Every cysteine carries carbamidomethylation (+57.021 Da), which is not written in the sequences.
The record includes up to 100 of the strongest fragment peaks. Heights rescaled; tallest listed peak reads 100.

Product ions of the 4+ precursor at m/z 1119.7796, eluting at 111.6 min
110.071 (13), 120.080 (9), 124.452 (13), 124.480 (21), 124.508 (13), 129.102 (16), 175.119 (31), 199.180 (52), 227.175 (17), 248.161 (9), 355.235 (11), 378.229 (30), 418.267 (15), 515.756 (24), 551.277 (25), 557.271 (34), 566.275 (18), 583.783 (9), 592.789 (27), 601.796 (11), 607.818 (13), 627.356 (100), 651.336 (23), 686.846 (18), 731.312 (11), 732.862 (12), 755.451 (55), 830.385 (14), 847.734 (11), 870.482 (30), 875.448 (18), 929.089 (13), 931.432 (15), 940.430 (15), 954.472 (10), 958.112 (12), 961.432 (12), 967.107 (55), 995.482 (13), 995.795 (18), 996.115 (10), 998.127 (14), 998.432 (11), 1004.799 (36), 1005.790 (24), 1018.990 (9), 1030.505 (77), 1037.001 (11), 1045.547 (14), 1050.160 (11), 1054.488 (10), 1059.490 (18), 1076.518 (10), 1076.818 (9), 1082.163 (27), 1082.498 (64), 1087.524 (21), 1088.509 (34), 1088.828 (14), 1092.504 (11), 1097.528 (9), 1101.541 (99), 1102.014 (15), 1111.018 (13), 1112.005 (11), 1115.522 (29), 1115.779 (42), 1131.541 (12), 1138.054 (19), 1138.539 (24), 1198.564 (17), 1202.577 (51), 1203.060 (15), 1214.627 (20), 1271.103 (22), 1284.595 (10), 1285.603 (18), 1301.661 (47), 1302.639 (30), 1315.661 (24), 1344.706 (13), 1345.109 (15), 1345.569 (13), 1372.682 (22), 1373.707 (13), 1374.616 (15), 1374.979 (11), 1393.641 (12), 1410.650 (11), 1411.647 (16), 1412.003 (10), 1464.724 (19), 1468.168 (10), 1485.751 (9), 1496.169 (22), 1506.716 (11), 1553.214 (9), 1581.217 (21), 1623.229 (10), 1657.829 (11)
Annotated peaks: y(1) 175.119 | y(5) 627.356 | y(6) 755.451 | y(6)++ 378.229 | y(7) 870.482 | y(9) 1101.541 | y(9)++ 551.277 | y(10) 1214.627 | y(10)++ 607.818 | y(11) 1301.661 | y(11)++ 651.336 | y(12) 1464.724 | y(12)++ 732.862 | y(16)++ 954.472 | y(17)++ 1018.990 | y(18)++ 1087.524 | y(19)++ 1138.054 | y(21)++ 1271.103 | y(21)+++ 847.734 | y(23)+++ 940.430 | y(25)++ 1496.169 | y(27)++ 1581.217 | y(27)+++ 1054.488 | y(38)++++ 1102.014 | b(6) 731.312 | b(7) 830.385 | b(8) 931.432 | b(9) 1030.505 | b(9)++ 515.756 | b(10) 1131.541 | b(10)++ 566.275 | b(11) 1202.577 | b(11)++ 601.796 | b(12) 1315.661 | b(13) 1372.682 | b(13)++ 686.846 | b(14) 1485.751 | b(16) 1657.829 | b(19)++ 1037.001 | b(25)+++ 929.089 | b(26)+++ 967.107 | b(27)++ 1506.716 | b(27)+++ 1004.799 | b(10)-H2O++ 557.271 | b(11)-H2O++ 592.789 | b(20)-H2O++ 1092.504 | b(29)-NH3++ 1623.229 | precursor-NH3++++ 1115.522 | internal AIGI 355.235 | H immonium 110.071 | F immonium 120.080 | precursor-NH3++++ M+1 1115.779
First choice: ALCDRDVTVTAIGIGDMFHETHESENLYSIACDKPQQVR
Posterior probability: 99%
PTMs: only the fixed ones
Molecular formula: C189H299N55O65S3
Calculated monoisotopic mass: 4475.0944 Da
Precursor error: -1.1 ppm
Matched intensity: 62%
Bonds covered: 27 of 38
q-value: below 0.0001
Source protein: Collagen alpha-2(VI) chain (Col6a2, Q02788)
Taxon: Mus musculus
Precursor neutral mass: 4475.089 Da
Residues whose order the peaks leave open: L2-D6, G15-D16, M17-F18, S24-E25, A31-C32, P35-V38

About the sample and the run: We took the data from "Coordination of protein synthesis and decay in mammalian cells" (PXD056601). Sample source (organism): Mus musculus. Enzyme: trypsin. Measured on Orbitrap Exploris 480 (HCD).